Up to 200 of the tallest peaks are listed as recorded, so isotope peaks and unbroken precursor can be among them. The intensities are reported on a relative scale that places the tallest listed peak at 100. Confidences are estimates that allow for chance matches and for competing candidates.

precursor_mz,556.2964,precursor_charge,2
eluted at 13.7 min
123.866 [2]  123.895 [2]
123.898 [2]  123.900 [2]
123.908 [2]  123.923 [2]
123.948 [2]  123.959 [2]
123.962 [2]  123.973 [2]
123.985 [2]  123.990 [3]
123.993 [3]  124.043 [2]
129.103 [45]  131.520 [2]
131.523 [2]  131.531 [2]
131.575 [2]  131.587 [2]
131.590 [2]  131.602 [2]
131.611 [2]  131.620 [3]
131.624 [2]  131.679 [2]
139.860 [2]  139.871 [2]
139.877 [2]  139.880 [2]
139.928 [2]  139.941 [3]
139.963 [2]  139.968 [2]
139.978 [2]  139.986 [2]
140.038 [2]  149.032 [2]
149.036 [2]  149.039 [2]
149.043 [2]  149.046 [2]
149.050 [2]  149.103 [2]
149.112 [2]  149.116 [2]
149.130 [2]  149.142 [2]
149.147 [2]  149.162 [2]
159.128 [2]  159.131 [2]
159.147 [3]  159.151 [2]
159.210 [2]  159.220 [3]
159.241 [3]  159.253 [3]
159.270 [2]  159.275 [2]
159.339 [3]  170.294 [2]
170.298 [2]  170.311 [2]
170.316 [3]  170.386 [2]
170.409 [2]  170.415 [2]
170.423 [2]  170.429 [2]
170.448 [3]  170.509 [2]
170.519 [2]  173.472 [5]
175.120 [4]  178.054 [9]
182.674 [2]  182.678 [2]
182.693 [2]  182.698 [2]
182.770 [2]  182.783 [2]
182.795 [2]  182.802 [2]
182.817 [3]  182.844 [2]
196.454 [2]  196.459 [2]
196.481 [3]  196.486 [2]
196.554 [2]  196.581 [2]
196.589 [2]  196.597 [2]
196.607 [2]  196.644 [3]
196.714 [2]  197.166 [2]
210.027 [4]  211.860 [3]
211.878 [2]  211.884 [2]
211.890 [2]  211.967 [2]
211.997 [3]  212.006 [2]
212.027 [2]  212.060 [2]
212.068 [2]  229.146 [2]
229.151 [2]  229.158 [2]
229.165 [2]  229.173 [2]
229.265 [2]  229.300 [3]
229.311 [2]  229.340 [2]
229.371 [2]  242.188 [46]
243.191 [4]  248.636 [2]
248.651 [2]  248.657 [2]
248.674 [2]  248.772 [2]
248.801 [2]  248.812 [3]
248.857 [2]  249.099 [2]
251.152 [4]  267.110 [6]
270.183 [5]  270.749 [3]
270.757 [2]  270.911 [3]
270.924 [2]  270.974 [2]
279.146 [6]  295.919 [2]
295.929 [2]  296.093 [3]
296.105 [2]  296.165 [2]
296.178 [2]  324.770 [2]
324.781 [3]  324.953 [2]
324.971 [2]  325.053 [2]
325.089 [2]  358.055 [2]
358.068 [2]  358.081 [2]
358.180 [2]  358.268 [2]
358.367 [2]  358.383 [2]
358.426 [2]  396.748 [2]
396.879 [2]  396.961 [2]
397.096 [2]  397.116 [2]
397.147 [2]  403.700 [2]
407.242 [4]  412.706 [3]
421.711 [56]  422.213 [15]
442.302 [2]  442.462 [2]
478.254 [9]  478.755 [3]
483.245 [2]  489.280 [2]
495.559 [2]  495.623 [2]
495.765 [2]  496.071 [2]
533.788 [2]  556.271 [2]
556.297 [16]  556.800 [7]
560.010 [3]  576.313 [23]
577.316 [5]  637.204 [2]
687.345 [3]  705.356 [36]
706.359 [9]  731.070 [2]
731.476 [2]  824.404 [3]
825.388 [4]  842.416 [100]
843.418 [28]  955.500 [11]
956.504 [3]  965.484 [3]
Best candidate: [Carbamidomethyl]-VIHESSNLR
Reliability: 0.75
Observed mass: 1110.578 Da
Interpreted peaks:
175.120	y(1)
489.280	y(4)
576.313	y(5)
705.356	y(6)
842.416	y(7)
421.711	y(7)^2+
955.500	y(8)
478.254	y(8)^2+
270.183	b(2)
407.242	b(3)
687.345	y(6)-H2O
825.388	y(7)-NH3
129.103	a(1)
242.188	a(2)
556.297	prec^2+
249.099	internal HE-H2O
251.152	internal IH
267.110	internal HE
243.191	a(2) 13C
422.213	y(7)^2+ 13C
478.755	y(8)^2+ 13C
556.800	prec^2+ 13C
577.316	y(5) 13C
706.359	y(6) 13C
843.418	y(7) 13C
956.504	y(8) 13C

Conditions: The sample was prepared from Candidatus Kuenenia stuttgartensis. Conditions of this sample: run type: fraction series; strain: CSTR1; material: cell extract; extract: size exclusion fraction F17 (0.5 mL); fraction: F17. Enzyme used for proteolysis: trypsin. The instrument was Orbitrap Fusion, and the fragmentation method was HCD.